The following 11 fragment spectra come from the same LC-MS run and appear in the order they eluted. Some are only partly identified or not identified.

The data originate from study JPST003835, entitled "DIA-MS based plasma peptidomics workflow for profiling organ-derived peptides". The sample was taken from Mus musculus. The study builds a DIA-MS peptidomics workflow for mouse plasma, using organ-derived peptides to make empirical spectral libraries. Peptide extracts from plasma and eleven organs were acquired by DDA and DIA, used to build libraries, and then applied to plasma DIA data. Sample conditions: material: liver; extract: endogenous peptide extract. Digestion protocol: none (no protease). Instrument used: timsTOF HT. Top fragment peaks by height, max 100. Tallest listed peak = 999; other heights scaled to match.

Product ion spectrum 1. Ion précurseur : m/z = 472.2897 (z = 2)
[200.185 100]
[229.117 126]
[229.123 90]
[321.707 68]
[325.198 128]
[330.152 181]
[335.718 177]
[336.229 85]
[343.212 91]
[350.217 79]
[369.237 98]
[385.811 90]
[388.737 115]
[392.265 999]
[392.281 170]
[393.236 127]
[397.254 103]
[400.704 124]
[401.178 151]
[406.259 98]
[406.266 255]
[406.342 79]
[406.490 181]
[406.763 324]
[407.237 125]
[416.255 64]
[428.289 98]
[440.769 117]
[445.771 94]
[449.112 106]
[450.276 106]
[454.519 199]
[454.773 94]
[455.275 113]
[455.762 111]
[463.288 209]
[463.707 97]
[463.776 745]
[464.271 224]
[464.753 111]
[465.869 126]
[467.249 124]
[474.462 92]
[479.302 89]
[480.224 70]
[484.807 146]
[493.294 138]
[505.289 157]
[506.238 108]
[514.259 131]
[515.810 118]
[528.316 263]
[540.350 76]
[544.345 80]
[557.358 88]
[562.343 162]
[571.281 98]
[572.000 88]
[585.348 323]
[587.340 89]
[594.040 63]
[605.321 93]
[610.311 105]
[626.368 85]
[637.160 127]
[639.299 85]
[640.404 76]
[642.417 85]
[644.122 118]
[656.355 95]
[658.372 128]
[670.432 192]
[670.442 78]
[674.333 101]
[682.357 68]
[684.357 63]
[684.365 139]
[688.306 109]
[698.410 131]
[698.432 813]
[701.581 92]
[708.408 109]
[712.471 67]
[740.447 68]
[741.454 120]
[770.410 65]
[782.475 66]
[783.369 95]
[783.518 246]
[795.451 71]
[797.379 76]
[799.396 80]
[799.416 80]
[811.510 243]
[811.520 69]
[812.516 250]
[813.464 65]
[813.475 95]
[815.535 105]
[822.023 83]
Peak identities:
mz,ion
416.255,y4
544.345,y5
343.212,b3
528.316,b5
585.348,b6
698.432,b7
811.510,b8
406.259,b8 2+
229.117,y2-NH3
740.447,y7-NH3
325.198,b3-H2O
397.254,b8-H2O 2+
670.432,a7
783.518,a8
463.288,parent-H2O 2+
463.776,parent-NH3 2+
812.516,b8 iso1
Plausible peptides:
#1 SVRGKGLLN (prob. 0.90)
PTMs: none
Protein: Ornithine aminotransferase, mitochondrial (Oat, P29758)
Organism: Mus musculus
Order not fixed by the main ion series: S1-R3

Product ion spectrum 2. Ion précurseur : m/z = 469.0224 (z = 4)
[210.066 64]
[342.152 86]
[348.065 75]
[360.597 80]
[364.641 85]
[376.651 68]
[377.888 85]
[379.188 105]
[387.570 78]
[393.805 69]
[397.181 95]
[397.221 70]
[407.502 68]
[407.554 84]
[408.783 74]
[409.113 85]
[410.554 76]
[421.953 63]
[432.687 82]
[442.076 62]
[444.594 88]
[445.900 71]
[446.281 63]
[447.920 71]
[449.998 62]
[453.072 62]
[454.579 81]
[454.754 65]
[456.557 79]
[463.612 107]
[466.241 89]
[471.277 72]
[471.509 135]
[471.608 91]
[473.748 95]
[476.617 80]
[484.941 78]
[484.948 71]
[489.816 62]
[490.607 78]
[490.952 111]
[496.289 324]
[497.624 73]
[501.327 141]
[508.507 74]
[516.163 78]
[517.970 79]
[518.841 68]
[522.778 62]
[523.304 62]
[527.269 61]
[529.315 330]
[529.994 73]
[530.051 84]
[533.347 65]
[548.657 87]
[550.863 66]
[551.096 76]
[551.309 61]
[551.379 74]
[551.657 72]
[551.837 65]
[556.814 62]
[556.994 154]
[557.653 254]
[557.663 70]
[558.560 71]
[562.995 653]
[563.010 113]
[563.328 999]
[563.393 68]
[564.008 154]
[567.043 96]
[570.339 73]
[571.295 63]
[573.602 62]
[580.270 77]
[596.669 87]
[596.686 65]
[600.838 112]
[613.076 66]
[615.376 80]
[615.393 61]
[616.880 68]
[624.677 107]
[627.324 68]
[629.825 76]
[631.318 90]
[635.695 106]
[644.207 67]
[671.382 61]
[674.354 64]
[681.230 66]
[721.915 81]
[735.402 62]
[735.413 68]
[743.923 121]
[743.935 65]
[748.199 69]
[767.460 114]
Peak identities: no ion series assigned
Plausible peptides: unassigned

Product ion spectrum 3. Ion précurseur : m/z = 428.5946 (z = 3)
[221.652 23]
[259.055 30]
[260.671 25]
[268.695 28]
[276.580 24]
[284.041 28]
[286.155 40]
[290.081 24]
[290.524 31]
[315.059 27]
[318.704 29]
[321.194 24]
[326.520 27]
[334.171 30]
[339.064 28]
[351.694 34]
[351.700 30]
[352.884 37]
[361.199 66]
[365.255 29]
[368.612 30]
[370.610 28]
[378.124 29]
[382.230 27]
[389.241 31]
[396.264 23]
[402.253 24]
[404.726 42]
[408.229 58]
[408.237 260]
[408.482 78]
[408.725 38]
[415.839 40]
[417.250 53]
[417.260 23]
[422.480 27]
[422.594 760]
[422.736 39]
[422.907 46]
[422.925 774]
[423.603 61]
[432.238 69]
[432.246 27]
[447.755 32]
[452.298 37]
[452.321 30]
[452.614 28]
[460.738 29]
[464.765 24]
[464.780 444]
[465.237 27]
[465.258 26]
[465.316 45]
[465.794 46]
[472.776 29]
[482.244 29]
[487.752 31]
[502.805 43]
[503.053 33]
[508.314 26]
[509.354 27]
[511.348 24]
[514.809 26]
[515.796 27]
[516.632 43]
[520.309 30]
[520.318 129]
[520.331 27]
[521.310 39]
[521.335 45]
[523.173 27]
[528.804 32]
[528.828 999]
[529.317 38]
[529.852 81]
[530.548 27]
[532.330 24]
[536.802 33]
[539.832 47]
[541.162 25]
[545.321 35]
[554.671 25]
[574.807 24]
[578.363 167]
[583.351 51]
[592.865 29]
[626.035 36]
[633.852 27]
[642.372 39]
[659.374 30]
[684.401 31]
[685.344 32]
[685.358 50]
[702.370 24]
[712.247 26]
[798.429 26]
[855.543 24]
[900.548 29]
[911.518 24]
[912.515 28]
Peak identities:
mz,ion
361.199,y2
432.238,y3
351.694,y5 2+
408.237,y6 2+
464.780,y7 2+
528.828,y8 2+
578.363,y9 2+
685.358,y5-NH3
911.518,y7-NH3
520.318,y8-NH3 2+
422.594,parent-H2O 3+
422.925,parent-NH3 3+
912.515,y7-NH3 iso1
Plausible peptides:
#1 QVKLLNRAWR (prob. 0.98)
PTMs: none
Protein: ER membrane protein complex subunit 1 (Emc1, Q8C7X2)
Organism: Mus musculus
Order not fixed by the main ion series: N6-R7, W9-R10

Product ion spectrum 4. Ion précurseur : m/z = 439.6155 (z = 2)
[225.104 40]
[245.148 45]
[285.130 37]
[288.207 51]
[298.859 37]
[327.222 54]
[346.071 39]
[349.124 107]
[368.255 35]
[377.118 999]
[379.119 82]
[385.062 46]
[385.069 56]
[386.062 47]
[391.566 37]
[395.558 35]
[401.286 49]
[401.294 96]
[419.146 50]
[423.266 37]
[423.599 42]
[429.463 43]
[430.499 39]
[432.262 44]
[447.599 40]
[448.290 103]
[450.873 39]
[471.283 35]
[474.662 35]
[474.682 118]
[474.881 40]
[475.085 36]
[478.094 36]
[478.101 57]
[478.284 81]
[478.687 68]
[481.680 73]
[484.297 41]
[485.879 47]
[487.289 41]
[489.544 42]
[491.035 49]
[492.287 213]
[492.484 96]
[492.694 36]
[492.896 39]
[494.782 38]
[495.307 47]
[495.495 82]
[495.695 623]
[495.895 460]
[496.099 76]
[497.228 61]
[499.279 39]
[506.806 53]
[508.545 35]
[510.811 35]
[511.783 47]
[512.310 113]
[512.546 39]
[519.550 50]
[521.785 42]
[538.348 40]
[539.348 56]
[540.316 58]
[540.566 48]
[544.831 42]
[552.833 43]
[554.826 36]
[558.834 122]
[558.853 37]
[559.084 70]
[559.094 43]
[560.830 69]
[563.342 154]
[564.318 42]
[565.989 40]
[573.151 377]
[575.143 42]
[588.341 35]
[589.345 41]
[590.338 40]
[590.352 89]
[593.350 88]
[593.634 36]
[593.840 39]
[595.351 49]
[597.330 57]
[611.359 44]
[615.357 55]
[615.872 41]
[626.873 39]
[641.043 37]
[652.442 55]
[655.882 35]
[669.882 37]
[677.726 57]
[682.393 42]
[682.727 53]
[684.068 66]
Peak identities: no ion series assigned
Plausible peptides: unknown

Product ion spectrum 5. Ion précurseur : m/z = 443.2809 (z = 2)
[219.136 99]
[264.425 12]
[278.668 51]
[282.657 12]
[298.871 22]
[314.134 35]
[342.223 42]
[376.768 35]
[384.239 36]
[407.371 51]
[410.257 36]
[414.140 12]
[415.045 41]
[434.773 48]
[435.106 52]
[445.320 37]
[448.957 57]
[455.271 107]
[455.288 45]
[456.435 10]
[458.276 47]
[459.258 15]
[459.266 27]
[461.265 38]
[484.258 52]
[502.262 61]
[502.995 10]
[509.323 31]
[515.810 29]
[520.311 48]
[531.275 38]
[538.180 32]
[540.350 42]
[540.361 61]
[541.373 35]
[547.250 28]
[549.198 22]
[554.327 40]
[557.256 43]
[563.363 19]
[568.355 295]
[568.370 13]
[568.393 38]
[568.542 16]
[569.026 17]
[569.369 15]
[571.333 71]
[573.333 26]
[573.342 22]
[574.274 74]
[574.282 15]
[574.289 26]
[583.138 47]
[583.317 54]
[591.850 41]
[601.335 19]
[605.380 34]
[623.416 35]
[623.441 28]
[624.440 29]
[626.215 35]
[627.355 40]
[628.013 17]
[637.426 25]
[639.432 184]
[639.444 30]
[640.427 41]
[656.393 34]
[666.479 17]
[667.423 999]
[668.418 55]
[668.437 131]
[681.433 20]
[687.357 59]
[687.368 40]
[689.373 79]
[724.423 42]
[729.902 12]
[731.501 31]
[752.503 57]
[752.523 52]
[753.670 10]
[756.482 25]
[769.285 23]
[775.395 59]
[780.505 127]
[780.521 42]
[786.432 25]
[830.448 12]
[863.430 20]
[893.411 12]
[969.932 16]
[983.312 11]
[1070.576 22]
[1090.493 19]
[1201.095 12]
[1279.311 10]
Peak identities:
mz,ion
219.136,y2
384.239,b4
455.271,b5
568.355,b6
667.423,b7
780.505,b8
540.361,a6
639.432,a7
Plausible peptides:
#1 GARVALVLS (prob. 0.85)
PTMs: none
Order not fixed by the main ion series: G1-V4

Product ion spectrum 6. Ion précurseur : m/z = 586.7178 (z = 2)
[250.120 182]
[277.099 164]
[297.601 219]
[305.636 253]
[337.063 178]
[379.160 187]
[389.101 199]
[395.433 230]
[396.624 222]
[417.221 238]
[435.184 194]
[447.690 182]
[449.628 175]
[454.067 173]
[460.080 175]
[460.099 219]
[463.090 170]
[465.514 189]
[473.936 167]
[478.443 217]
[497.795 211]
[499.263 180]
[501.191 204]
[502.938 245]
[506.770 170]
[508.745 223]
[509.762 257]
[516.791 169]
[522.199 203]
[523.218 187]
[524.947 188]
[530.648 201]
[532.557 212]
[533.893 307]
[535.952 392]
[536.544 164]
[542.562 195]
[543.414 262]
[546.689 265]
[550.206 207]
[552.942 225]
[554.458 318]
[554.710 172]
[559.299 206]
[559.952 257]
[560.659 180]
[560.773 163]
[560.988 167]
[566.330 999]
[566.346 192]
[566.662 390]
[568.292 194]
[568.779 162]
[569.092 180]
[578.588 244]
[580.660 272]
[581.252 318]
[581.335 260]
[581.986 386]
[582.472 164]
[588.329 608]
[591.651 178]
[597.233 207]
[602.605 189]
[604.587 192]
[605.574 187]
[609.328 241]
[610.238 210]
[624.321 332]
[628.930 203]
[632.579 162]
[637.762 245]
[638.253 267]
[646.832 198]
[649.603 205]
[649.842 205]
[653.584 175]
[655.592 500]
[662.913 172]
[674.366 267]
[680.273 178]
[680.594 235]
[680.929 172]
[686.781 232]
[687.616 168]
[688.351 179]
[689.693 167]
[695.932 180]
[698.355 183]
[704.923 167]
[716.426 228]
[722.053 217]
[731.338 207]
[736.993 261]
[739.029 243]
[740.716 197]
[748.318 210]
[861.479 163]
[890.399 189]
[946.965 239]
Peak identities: no ion series assigned
Plausible peptides: not identified

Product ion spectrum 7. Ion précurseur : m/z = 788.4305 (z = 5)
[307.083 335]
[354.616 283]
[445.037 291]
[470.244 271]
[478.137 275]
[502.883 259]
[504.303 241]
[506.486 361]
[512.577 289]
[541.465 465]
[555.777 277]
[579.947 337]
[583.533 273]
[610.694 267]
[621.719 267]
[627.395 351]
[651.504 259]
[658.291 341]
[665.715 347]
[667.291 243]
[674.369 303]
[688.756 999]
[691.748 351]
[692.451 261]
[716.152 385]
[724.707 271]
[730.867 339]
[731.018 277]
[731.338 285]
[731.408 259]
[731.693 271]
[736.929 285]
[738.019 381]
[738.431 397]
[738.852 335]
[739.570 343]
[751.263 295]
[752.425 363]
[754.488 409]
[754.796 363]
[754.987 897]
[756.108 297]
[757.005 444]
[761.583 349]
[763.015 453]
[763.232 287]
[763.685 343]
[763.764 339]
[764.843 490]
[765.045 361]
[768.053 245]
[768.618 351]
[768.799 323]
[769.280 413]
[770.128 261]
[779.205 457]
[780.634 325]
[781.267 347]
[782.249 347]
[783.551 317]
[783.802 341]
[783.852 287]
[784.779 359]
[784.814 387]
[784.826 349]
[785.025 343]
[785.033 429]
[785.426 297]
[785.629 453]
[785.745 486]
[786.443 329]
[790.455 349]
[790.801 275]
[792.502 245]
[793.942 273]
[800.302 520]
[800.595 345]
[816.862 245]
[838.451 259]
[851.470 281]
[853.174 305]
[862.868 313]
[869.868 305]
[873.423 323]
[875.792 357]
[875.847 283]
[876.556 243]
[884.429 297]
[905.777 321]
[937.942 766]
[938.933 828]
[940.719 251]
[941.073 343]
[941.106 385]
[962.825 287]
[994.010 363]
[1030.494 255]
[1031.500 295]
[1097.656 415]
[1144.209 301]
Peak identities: no ion series assigned
Plausible peptides: not identified

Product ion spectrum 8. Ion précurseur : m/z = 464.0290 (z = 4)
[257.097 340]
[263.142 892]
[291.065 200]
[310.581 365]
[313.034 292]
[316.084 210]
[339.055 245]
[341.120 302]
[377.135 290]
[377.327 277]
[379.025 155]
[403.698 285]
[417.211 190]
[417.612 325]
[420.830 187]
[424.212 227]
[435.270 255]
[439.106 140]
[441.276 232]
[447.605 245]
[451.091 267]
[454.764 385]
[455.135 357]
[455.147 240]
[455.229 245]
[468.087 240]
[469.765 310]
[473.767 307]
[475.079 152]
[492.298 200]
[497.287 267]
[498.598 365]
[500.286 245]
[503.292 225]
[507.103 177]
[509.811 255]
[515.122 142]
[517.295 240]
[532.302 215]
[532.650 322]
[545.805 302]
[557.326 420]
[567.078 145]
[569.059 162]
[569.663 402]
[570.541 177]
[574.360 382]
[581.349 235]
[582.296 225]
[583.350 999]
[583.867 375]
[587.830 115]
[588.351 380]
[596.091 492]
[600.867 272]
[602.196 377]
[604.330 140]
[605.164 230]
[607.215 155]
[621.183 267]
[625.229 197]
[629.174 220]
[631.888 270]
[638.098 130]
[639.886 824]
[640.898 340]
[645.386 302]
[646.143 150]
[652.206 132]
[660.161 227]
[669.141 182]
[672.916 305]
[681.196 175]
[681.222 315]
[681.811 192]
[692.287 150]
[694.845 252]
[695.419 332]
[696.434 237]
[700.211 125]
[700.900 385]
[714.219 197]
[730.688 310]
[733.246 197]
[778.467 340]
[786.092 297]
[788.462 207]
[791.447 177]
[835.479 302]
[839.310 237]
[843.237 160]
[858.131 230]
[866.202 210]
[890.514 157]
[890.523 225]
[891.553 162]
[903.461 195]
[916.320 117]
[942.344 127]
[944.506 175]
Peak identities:
mz,ion
263.142,y2
890.523,y7
509.811,y8 2+
583.350,y9 2+
639.886,y10 2+
696.434,y11 2+
835.479,b7
473.767,b8-NH3 2+
Plausible peptides:
#1 LANYILFKGKWKKPF (prob. 0.90)
PTMs: none
Order not fixed by the main ion series: L1-Y4, G9-K13, P14-F15

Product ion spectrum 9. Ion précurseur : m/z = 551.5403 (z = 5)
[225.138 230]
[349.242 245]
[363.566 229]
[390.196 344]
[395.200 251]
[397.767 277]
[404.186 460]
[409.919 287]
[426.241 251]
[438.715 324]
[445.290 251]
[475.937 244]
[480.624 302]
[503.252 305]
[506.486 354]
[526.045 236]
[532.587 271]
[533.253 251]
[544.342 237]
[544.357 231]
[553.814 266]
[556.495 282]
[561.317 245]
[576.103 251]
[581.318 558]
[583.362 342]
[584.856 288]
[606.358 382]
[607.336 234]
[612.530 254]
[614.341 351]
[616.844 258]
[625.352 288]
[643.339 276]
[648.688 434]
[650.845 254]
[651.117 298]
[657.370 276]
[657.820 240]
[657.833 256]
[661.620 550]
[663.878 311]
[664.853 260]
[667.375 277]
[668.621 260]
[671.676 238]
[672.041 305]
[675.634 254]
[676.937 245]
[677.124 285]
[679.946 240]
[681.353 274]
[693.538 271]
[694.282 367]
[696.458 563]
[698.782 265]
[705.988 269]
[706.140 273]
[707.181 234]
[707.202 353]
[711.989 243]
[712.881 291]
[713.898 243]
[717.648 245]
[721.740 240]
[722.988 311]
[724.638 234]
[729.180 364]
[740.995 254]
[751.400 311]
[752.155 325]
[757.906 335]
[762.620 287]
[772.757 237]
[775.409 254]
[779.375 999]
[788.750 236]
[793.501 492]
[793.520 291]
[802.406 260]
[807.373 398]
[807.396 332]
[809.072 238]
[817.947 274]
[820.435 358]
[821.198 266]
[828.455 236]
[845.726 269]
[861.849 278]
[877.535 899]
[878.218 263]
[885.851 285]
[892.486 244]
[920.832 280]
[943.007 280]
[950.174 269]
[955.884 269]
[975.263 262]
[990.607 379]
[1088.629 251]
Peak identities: no ion series assigned
Plausible peptides: unidentified

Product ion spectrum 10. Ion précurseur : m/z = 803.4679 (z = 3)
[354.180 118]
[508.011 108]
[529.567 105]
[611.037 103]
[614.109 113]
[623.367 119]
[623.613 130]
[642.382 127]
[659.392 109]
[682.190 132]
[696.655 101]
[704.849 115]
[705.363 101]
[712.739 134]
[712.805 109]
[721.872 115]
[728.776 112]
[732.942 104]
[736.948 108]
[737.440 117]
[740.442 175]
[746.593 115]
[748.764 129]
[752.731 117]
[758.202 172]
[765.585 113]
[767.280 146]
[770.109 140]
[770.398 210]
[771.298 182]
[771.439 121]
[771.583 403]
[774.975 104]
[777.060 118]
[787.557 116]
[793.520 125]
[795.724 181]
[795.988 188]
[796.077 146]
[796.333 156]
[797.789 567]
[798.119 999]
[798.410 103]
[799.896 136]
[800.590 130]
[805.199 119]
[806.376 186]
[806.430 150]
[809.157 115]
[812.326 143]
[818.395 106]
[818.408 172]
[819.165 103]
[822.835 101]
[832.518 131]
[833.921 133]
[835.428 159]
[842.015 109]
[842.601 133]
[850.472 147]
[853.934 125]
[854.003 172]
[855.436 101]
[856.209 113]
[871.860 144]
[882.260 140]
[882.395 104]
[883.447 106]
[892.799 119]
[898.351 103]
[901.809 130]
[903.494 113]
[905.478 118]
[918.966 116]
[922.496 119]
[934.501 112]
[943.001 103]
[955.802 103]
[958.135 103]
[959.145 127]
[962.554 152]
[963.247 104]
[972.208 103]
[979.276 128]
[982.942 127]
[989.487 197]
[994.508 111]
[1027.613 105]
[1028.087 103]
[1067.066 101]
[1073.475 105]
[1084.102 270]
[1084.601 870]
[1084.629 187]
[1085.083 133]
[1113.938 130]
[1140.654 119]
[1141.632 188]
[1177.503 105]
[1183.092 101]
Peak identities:
mz,ion
795.988,y14 2+
962.554,y17 2+
1084.102,y19 2+
1140.654,y20 2+
818.408,b7
771.439,b14-H2O 2+
797.789,parent-NH3 3+
798.119,parent-NH3 3+ iso1
Plausible peptides:
#1 KINEAFDLLRSGKSIRTVLTF (prob. 0.60)

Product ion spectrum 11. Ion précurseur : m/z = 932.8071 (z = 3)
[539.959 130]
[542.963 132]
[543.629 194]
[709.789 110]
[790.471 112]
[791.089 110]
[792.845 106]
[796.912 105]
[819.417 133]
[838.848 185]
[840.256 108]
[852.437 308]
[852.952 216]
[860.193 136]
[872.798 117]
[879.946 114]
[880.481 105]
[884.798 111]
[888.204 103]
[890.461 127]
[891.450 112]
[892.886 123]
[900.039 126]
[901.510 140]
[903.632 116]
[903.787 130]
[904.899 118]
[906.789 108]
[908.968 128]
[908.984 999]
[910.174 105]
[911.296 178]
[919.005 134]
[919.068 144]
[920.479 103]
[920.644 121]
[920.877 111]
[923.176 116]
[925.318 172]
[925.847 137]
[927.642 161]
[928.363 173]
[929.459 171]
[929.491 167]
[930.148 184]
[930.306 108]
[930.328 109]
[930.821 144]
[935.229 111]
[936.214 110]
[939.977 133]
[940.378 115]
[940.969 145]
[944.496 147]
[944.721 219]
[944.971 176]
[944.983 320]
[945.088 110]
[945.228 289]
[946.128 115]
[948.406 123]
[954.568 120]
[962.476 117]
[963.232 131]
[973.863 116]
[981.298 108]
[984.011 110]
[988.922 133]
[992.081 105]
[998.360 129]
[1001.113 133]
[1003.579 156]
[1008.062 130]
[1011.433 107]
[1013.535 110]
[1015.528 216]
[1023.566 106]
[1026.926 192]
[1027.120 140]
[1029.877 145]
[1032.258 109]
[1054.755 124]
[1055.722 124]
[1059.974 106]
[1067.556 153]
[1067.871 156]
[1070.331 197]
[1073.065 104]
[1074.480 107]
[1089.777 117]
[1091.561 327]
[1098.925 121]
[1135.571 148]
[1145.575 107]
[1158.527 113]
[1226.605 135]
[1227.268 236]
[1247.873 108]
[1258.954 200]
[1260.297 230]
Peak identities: no ion series assigned
Plausible peptides: unidentified